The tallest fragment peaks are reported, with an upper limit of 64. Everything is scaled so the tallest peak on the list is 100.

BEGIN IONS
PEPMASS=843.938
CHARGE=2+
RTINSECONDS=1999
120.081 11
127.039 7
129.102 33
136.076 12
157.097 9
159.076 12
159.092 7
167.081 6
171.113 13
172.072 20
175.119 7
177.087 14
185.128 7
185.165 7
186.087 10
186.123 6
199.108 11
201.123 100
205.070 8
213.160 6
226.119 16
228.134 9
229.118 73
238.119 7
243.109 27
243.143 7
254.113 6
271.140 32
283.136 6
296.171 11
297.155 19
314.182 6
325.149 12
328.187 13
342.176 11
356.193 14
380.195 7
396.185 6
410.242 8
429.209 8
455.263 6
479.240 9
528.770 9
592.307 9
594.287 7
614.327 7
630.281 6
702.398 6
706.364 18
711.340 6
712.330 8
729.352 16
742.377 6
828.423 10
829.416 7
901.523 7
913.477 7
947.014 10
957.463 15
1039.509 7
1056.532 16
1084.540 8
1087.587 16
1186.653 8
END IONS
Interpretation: DIVDGKNSQVLANGVAS (very high)
Modified residues: none
Intensity explained: 48%
Protein: 40S ribosomal protein S18 (AA0117_g1070, A0A177DXZ8)
Residues: 91-107
Specificity: one end was not made by the enzyme
Residues whose order the peaks leave open: D1-I2, D4-N7, S8-Q9, L11-G14, A16-S17
Ions assigned: 159.076 = y(2)-H2O, 177.087 = y(2), 201.123 = a(2), 228.134 = int(GVA), 229.118 = b(2), 243.109 = int(ANG), 271.140 = int(NGV), 328.187 = b(3), 342.176 = int(ANGV), 356.193 = int(LANG), 429.209 = y(5)-H2O, 479.240 = b(9)(2+), 528.770 = b(10)(2+), 614.327 = y(13)-NH3(2+), 706.364 = b(14)(2+), 742.377 = b(7), 957.463 = b(9), 1039.509 = b(10)-NH3, 1056.532 = b(10)

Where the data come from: Sample conditions: organism: Alternaria alternata; material: resting conidia. Cleaved with trypsin. The spectra were recorded on Q Exactive.